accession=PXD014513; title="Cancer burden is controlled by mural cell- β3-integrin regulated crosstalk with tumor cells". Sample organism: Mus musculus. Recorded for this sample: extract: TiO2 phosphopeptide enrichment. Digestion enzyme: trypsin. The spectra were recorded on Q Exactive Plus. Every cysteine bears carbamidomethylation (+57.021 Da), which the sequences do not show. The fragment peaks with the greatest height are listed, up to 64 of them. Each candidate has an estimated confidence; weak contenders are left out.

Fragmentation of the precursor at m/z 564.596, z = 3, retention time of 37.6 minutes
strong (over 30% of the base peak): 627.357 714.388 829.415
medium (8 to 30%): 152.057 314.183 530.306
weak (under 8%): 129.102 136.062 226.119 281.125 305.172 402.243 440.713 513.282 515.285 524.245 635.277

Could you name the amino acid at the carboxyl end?
Residue: arginine (R).

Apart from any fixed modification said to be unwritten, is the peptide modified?
Yes, it is modified: phosphorylation on S1.

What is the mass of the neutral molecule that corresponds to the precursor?
Applying (m/z − 1.00728) × 3 yields 1690.766 Da.

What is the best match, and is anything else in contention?
S[+79.9663]PNKDIQDSPQNLR (0.99)

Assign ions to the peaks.
ion	m/z
internal PQ	226.119
b3-H3PO4	281.125
y5++	314.183
y3	402.243
b8-H3PO4++	440.713
y4-NH3	513.282
b5-H3PO4	524.245
y4	530.306
y5	627.357
y6	714.388
y7	829.415